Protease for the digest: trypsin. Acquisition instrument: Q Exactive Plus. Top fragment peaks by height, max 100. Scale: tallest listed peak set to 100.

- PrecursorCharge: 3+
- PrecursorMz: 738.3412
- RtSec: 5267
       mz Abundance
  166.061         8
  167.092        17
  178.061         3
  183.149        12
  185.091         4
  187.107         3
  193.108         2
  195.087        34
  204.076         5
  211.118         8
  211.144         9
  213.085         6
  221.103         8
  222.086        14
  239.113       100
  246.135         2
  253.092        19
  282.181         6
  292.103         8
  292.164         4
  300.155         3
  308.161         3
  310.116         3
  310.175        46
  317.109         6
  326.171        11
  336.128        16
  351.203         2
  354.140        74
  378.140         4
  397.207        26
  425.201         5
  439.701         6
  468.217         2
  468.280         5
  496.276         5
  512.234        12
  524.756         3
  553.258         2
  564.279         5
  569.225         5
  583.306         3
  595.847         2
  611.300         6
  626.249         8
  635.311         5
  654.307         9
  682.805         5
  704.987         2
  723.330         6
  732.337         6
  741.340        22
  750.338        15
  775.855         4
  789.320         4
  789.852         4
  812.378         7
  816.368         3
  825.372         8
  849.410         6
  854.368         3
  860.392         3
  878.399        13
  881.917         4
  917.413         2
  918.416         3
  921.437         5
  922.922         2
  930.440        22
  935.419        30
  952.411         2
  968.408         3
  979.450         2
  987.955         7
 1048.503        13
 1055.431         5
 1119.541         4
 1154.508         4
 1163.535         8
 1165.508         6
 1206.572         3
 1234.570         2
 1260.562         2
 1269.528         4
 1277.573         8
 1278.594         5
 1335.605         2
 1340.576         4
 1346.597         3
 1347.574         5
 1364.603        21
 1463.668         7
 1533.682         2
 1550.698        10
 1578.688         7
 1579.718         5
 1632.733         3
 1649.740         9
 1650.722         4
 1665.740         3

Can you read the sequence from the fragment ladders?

The precursor m/z of 738.3412 at charge 3+ translates to a neutral mass of 2212.002 Da.

The y ions, taken from the C-terminus, build up from water plus a proton (19.018):
y2 310.175: +291.157 = possibly K + Y
y3 425.201: +115.026 = D
y4 553.258: +128.057 = Q
y5 654.307: +101.049 = T
y6 741.340: +87.033 = S
y7 878.399: +137.059 = H
y8 935.419: +57.020 = G
y9 1048.503: +113.084 = L/I
y10 1163.535: +115.032 = D
y11 1277.573: +114.038 = N
y12 1364.603: +87.030 = S
y13 1463.668: +99.065 = V
y14 1578.688: +115.020 = D
y15 1649.740: +71.052 = A
Step from the last y ion to MH+: 563.27 = a gap of unknown composition

In the b series, reading runs from the N-terminus and begins at a proton (1.007):
b2 239.113: +238.106 = possibly H + T
b3 354.140: +115.027 = D
b5 564.279: +210.139 = possibly L/I + P
b6 635.311: +71.032 = A
b7 750.338: +115.027 = D
b8 849.410: +99.072 = V
b(n) 1165.508: +316.098 = a gap of unknown composition
b(n) 1278.594: +113.086 = L/I
b(n) 1335.605: +57.011 = G

Reading, N- to C-terminus: [gap 238.106]D[gap 210.139]ADVSNDLGHSTQD[gap 291.157] (unresolved stretches are given as masses). Mass does not tell L from I, so L stands for either.

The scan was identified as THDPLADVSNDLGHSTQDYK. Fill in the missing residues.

238.106 = TH (calculated 238.107)
210.139 = PL (calculated 210.137)
291.157 = YK (calculated 291.158)
Total: 2212.003 Da calculated, 2212.002 Da from the precursor.

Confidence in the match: 99%
Fragment matches:
mz,ion
310.18,y2
425.20,y3
553.26,y4
654.31,y5
741.34,y6
878.40,y7
439.70,y7++
935.42,y8
468.22,y8++
1048.50,y9
524.76,y9++
1163.54,y10
1277.57,y11
1364.60,y12
682.81,y12++
1463.67,y13
732.34,y13++
1578.69,y14
789.85,y14++
1649.74,y15
825.37,y15++
881.92,y16++
930.44,y17++
987.96,y18++
239.11,b2
354.14,b3
564.28,b5
635.31,b6
750.34,b7
849.41,b8
1165.51,b11
1278.59,b12
1335.61,b13
952.41,b18++
292.16,y2-H2O
723.33,y6-H2O
860.39,y7-H2O
917.41,y8-H2O
1346.60,y12-H2O
1347.57,y12-NH3
816.37,y15-H2O++
921.44,y17-H2O++
979.45,y18-NH3++
221.10,b2-H2O
336.13,b3-H2O
211.12,a2
167.09,internal-GH-CO
183.15,internal-PL-CO
185.09,internal-DP-CO
187.11,internal-VS
195.09,internal-GH
211.14,internal-PL
213.09,internal-DP
253.09,internal-HD
282.18,internal-PLA
300.16,internal-LAD
317.11,internal-SND
326.17,internal-DPL
397.21,internal-DPLA
496.28,internal-PLADV
583.31,internal-PLADVS